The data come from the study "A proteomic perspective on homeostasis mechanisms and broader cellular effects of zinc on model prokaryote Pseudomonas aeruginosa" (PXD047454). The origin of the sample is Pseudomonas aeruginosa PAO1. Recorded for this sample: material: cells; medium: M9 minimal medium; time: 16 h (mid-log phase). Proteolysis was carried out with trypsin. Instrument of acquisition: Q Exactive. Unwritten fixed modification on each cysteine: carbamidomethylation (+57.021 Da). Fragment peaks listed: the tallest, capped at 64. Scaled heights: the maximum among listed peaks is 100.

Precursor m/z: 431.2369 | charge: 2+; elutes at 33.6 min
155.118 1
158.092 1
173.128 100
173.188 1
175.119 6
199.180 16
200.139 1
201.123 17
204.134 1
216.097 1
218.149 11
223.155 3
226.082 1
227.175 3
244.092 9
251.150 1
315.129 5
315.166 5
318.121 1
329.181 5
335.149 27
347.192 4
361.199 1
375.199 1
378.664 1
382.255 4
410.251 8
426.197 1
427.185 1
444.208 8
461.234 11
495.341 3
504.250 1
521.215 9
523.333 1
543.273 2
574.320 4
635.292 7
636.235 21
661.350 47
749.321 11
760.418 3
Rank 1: TVSLNEAK (0.99)
Modifications: none | Formula: C36H64N10O14 | Calculated monoisotopic mass: 860.4603 Da | Intensity explained: 63% | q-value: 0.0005 | Protein: Periplasmic tail-specific protease (prc, Q9HYY3) | Observed mass: 860.459 Da
Labelled peaks:
155.118 1 none
158.092 1 none
173.128 100 a2
173.188 1 none
175.119 6 none
199.180 16 none
200.139 1 y2-H2O
201.123 17 b2
204.134 1 none
216.097 1 internal NE-CO
218.149 11 y2
223.155 3 none
226.082 1 internal NE-H2O
227.175 3 none
244.092 9 internal NE
251.150 1 none
315.129 5 internal NEA
315.166 5 internal SLN
318.121 1 none
329.181 5 y3-H2O
335.149 27 none
347.192 4 y3
361.199 1 none
375.199 1 none
378.664 1 none
382.255 4 none
410.251 8 none
426.197 1 none
427.185 1 none
444.208 8 y4-NH3
461.234 11 y4
495.341 3 none
504.250 1 none
521.215 9 none
523.333 1 none
543.273 2 none
574.320 4 y5
635.292 7 none
636.235 21 none
661.350 47 y6
749.321 11 none
760.418 3 y7